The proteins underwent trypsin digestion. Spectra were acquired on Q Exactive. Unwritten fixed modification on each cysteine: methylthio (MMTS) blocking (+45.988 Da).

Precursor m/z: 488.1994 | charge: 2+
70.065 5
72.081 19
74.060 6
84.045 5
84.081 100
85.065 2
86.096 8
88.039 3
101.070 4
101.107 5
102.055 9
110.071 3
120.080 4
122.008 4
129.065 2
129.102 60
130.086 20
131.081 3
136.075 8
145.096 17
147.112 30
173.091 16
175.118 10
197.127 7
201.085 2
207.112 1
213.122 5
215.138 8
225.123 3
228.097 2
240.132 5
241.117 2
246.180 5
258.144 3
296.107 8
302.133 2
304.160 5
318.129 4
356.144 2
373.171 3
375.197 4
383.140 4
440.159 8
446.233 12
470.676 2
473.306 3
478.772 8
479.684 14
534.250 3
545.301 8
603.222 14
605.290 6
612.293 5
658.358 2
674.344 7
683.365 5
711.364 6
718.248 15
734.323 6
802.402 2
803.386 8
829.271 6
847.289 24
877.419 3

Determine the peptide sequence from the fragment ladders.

Neutral mass 974.384 Da (precursor m/z 488.1994, 2+).

y fragments, read from the C-terminus, starting with one water and one proton (19.018):
y1 147.112: +128.094 = K
y2 296.107: +148.995 = C(+45.99)
y3 383.140: +87.033 = S
y4 440.159: +57.019 = G
y5 603.222: +163.063 = Y
y6 718.248: +115.026 = D
y7 847.289: +129.041 = E
Subtracting the last y ion from MH+: 128.10 = K

Start at 1.007 (a proton) and follow the b series from the N-terminus:
b2 258.144: +257.137 = maybe E + K, or R + T; order not shown
b3 373.171: +115.027 = D
b(n) 829.271: +456.100 = an unresolved gap
Interval from the last b ion to the full peptide (MH+ less H2O): 128.11 = K

For the matched peptide, KEDYGSCK, the calculated mass is 974.384 Da.

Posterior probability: 0.99
Peak labels: 147.112 (y1+), 296.107 (y2+), 383.140 (y3+), 440.159 (y4+), 603.222 (y5+), 718.248 (y6+), 847.289 (y7+), 258.144 (b2+), 373.171 (b3+), 829.271 (b7+), 129.102 (y1-H2O+), 130.086 (y1-NH3+), 240.132 (b2-H2O+), 241.117 (b2-NH3+), 356.144 (b3-NH3+), 101.107 (a1+), 479.684 (precursor-NH3++), 84.045 (imm(E-H2O)), 84.081 (imm(K-NH3)), 88.039 (imm(D)), 102.055 (imm(E)), 136.075 (imm(Y))